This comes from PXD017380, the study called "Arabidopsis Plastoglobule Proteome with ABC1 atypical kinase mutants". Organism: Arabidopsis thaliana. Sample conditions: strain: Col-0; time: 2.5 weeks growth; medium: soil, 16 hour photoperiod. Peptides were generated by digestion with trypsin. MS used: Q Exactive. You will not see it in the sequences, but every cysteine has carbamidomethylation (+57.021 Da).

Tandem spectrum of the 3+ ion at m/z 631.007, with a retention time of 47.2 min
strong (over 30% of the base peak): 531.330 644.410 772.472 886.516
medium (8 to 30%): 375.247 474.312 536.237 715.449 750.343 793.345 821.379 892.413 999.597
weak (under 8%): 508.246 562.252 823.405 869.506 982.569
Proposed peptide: VSSDFVDAALNGAIGVISR (firm)
Modified residues: none
Elemental formula: C82H135N23O28
Calculated mass: 1889.9847 Da
Share of listed intensity explained: 92%
Bond coverage: 10 of 18
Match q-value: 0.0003
Neutral mass: 1889.999 Da
Stretches of unproven order: V1-F5, V6-D7, V16-R19
Matched peaks:
474.312  y4+
531.330  y5+
644.410  y6+
715.449  y7+
772.472  y8+
886.516  y9+
999.597  y10+
536.237  b5+
750.343  b7+
821.379  b8+
892.413  b9+
869.506  y9-NH3+
982.569  y10-NH3+
508.246  a5+